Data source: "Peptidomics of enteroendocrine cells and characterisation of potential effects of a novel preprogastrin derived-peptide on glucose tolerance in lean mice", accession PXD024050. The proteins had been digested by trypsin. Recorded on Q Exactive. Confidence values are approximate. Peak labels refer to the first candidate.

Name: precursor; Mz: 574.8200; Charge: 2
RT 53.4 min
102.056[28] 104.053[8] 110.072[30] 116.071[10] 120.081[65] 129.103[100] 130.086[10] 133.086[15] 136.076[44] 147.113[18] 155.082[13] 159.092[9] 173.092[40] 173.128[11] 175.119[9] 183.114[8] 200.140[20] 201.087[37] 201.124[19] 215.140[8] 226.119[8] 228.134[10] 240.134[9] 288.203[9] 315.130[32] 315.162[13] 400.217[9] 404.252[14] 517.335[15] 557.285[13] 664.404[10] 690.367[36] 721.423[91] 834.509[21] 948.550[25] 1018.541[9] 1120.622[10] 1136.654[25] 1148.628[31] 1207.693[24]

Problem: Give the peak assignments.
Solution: y1 +K (147.11) | y4 +GSL (404.25) | y5 +L (517.34) | y6 +F (664.40) | y7 +G (721.42) | y8 +L (834.51) | y9 +N (948.55) | b2 +AE (201.09) | b3 +N (315.13) | y1-H2O (129.10) | y1-NH3 (130.09) | a2 (173.09) | prec (1148.63) | int. SL-CO (173.13) | int. SL-H2O (183.11) | int. NL-CO (200.14) | int. SL (201.12) | int. NL (228.13) | immonium E (102.06) | immonium F (120.08)

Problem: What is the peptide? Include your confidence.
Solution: AENLGFLGSLK
Reliability: 99%

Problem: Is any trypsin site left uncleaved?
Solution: None.

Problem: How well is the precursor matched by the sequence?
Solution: Error +1.5 ppm vs. calculated m/z 574.8191.